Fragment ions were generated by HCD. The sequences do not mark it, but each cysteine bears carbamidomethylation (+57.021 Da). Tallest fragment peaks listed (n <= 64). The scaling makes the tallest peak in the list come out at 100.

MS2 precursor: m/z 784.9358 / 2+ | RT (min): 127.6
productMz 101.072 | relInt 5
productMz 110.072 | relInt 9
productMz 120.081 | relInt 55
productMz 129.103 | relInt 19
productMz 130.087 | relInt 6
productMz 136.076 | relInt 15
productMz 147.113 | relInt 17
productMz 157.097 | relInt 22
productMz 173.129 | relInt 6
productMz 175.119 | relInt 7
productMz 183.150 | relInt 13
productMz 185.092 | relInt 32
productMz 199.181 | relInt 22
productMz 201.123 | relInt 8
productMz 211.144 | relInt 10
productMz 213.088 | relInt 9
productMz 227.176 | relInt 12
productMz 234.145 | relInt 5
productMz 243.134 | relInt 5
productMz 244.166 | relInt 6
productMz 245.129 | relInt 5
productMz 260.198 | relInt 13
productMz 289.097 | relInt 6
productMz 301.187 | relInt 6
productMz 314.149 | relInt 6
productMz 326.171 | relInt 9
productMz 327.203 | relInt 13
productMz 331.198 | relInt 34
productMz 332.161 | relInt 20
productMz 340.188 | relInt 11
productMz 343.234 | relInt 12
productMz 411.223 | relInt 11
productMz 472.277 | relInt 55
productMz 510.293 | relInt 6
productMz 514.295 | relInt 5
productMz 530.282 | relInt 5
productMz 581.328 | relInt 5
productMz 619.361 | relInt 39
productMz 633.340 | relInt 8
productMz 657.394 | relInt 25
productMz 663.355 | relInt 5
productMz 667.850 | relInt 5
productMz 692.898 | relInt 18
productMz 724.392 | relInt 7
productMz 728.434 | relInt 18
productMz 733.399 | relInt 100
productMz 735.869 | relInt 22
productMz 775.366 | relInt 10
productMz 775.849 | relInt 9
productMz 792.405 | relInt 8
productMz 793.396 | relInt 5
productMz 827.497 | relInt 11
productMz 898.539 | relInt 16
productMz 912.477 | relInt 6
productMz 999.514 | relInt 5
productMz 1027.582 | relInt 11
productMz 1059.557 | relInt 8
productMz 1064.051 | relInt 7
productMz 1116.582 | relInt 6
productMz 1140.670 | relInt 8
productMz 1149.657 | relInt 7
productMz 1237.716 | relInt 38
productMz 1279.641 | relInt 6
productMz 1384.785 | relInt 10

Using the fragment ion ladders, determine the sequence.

The precursor, m/z 784.9358 with charge state 2+, has neutral mass 1567.857 Da.

y-ion series, C-terminus onward, starting at 19.018 (water plus a proton):
y1 147.113: +128.095 = K
y2 234.145: +87.032 = S
y3 331.198: +97.053 = P
y(n) 657.394: +326.196 = an unread stretch
y(n) 728.434: +71.040 = A
y(n) 827.497: +99.063 = V
y(n) 898.539: +71.042 = A
y(n) 1027.582: +129.043 = E
y(n) 1140.670: +113.088 = L/I
y(n) 1237.716: +97.046 = P
y(n) 1384.785: +147.069 = F
What is left from the last y ion to MH+: 184.08 = tentatively P + S, order unknown

b series (read from the N-terminus; start 1.007, a proton):
b2 185.092: +184.085 = tentatively P + S, order unknown
b3 332.161: +147.069 = F
b(n) 912.477: +580.316 = an unread stretch

Combined: {184.085}FPLEAVA{326.196}PSK. These steps give only the mass of each gap. L stands for leucine or isoleucine, which have the same mass.

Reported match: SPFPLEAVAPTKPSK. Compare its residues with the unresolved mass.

SP accounts for the 184.085 gap (calc. 184.085).
PTK accounts for the 326.196 gap (calc. 326.195).
Its calculated mass is 1567.861 Da, and the precursor gives 1567.857.

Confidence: very high, 99%
Interpreted peaks: F immonium 120.081, y_1-H2O 129.103, y_1-NH3 130.087, y_1 147.113, a_2 157.097, internal PL-CO 183.150, b_2 185.092, internal PL 211.144, y_2 234.145, internal LE 243.134, internal PF 245.129, b_3-H2O 314.149, internal PTK 327.203, y_3 331.198, b_3 332.161, internal PLE 340.188, internal PLEA 411.223, internal PLEAV 510.293, y_10(2+) 514.295, internal PLEAVA 581.328, y_12(2+) 619.361, y_6 657.394, y_13(2+) 692.898, y_7 728.434, y_8 827.497, y_9 898.539, b_9 912.477, y_10 1027.582, y_11 1140.670, y_12 1237.716, y_13 1384.785